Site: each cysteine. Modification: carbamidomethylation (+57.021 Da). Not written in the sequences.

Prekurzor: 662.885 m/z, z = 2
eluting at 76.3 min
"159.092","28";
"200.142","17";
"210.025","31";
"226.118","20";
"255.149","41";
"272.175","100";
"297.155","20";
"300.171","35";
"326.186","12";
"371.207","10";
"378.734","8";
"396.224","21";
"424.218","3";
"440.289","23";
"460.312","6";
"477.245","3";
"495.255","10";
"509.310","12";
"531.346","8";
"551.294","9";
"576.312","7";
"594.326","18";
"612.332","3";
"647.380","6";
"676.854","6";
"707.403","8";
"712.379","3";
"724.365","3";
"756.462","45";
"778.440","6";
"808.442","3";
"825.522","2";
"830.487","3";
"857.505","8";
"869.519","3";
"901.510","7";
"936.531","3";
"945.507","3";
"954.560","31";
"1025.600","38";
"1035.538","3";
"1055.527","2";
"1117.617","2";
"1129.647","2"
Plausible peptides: {"WIAPTPQAVITK": "near certain, 99%"}
Molecular formula: C63H101N15O16
Calculated mass: 1323.7551 Da
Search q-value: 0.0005
Measured neutral mass: 1323.755 Da
Assignments:
* 460.312 = y4
* 531.346 = y5 +A
* 756.462 = y7 +PQ
* 378.734 = y7^2
* 857.505 = y8 +T
* 954.560 = y9 +P
* 1025.600 = y10 +A
* 300.171 = b2 +WI
* 371.207 = b3 +A
* 551.294 = b5-H2O
* 272.175 = a2
* 226.118 = internal-PQ
* 297.155 = internal-PQA
* 396.224 = internal-PQAV
* 424.218 = internal-PTPQ
* 495.255 = internal-PTPQA
* 509.310 = internal-PQAVI
* 594.326 = internal-PTPQAV
* 159.092 = Imm-W

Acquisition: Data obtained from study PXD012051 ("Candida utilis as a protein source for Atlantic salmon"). The sample was prepared from Salmo salar. Digested with trypsin. Measurements were performed with Q Exactive as the instrument.